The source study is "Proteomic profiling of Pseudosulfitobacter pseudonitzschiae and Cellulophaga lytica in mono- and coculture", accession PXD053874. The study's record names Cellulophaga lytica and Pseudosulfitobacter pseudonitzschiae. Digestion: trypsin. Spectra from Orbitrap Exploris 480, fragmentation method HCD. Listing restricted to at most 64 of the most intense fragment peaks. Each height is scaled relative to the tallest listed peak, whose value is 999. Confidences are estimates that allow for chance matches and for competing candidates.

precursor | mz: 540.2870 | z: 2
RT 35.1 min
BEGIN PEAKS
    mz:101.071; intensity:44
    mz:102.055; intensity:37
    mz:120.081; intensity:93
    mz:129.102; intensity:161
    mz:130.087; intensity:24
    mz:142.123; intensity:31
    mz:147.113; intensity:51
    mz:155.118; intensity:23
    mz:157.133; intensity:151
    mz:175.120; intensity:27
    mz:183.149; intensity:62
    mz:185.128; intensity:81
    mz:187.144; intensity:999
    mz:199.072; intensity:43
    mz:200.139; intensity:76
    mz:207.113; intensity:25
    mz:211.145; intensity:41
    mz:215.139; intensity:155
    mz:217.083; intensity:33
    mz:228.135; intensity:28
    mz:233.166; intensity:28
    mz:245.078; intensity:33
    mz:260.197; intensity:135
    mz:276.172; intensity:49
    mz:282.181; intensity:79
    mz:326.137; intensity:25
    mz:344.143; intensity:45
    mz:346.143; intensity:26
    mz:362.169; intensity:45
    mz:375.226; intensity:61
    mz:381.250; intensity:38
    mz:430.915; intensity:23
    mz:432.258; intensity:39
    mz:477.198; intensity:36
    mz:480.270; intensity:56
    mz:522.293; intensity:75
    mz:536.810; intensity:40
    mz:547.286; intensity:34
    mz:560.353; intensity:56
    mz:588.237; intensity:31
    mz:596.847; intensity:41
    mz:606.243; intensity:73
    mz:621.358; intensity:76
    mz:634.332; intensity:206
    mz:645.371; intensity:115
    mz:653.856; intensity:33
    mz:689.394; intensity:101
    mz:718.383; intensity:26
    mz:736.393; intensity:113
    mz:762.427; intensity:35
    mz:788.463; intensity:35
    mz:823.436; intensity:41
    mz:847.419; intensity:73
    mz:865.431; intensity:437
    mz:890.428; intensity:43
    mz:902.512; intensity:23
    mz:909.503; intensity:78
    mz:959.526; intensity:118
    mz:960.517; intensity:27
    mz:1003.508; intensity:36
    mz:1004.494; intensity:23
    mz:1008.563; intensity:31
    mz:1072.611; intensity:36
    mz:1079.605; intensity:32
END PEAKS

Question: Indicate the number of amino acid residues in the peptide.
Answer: Its length is 9 residues.

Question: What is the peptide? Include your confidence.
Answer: TIEDVFDIK (0.99)

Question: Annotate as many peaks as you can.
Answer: 102.055 E immonium, 120.081 F immonium, 129.102 y1-H2O, 130.087 y1-NH3, 147.113 y1, 187.144 a2, 215.139 b2, 217.083 int. ED-CO, 245.078 int. ED, 260.197 y2, 326.137 int. EDV-H2O, 344.143 int. EDV, 362.169 int. DVF, 375.226 y3, 477.198 int. DVFD, 522.293 y4, 621.358 y5, 718.383 y6-H2O, 736.393 y6, 847.419 y7-H2O, 865.431 y7
Likely co-fragmented peptide: NIIFKIDDIDGISR, charge 3, m/z 540.30; its peaks: 175.120 y1, 228.135 b2, 432.258 y4, 547.286 y5, 959.526 b8, 1003.508 y9, 1072.611 b9